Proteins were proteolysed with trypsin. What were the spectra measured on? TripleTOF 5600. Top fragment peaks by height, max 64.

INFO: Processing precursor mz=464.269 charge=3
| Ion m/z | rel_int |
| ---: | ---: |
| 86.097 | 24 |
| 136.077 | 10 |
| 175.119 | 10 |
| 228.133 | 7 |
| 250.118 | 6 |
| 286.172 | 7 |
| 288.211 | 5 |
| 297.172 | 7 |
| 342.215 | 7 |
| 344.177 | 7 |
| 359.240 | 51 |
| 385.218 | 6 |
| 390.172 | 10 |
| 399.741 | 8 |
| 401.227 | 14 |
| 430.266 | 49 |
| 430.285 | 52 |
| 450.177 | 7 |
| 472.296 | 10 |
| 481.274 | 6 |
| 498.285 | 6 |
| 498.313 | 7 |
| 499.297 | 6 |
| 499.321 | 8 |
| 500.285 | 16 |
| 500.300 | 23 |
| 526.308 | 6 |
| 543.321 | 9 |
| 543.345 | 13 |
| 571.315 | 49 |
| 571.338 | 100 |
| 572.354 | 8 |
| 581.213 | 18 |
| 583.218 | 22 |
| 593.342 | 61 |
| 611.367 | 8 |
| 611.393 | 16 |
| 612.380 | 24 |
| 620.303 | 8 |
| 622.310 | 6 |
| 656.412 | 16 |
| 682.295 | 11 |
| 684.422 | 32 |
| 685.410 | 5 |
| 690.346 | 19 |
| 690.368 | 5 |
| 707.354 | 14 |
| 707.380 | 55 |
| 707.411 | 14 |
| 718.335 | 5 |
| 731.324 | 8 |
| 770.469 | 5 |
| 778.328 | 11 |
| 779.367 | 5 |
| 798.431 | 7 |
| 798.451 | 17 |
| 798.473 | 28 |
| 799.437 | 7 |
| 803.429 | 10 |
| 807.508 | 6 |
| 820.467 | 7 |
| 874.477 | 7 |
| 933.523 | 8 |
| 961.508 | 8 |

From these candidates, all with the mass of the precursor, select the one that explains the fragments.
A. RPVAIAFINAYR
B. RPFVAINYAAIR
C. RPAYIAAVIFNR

(B)

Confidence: firm
Peaks accounted for: 86.097 immonium L/I, 136.077 immonium Y, 175.119 y1, 228.133 internal IN, 286.172 b5(2+), 297.172 y5(2+), 342.215 y3-NH3, 359.240 y3, 399.741 b7(2+), 401.227 b3, 430.285 y4, 481.274 b8(2+), 500.300 b4, 571.338 b5, 593.342 y5, 684.422 b6, 690.368 y6-NH3, 707.380 y6, 770.469 a7, 798.451 b7, 803.429 y7-NH3, 820.467 y7, 874.477 y8-NH3, 961.508 b8